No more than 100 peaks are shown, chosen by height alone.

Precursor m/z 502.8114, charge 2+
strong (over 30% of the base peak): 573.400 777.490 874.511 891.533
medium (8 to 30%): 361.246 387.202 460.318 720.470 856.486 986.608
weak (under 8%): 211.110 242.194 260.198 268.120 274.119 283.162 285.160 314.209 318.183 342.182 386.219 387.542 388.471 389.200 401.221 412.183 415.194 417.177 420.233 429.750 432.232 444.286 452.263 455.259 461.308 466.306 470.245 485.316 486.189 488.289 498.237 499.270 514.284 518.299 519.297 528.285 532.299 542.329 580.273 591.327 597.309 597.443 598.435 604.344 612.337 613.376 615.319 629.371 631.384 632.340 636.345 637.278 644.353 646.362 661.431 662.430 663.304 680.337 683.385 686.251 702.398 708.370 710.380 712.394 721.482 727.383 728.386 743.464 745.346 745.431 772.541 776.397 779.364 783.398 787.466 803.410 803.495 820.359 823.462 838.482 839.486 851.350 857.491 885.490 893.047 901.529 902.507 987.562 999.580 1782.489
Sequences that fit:
1) LNGFLVTLK (almost certain)
Formula: C48H81N11O12
Calculated mass: 1003.6066 Da
Precursor error: +1.6 ppm
Share of listed intensity explained: 62%
Bond coverage: 7 of 8
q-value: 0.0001
Order taken from the database: L8-K9
Explained peaks: 211.110 b2-NH3, 260.198 y2, 285.160 b3, 314.209 int LVT, 318.183 int GFL, 361.246 y3, 415.194 b4-NH3, 432.232 b4, 460.318 y4, 528.285 b5-NH3, 573.400 y5, 720.470 y6, 745.431 b7, 777.490 y7, 874.511 y8-NH3, 891.533 y8

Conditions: Source organism: Phytophthora nicotianae. The study asks which membrane proteins of Phytophthora parasitica zoospores could mediate environmental sensing, and whether they are polarized between flagella and cell body. Flagella and cell bodies were separated by vortexing, enriched for membrane proteins, gel-fractionated into bands and analysed by label-free LC-MS/MS in four biological replicates per fraction. Recorded for this sample: material: zoospore flagella membrane fraction; time: zoospore stage; medium: V8 liquid medium, then 2% water agar for 7 days, zoospores released in water; extract: membrane-enriched (Mem-PER), SDS-PAGE gel band in-gel tryptic digest. Protein digestion was performed with trypsin. Recorded on timsTOF Pro.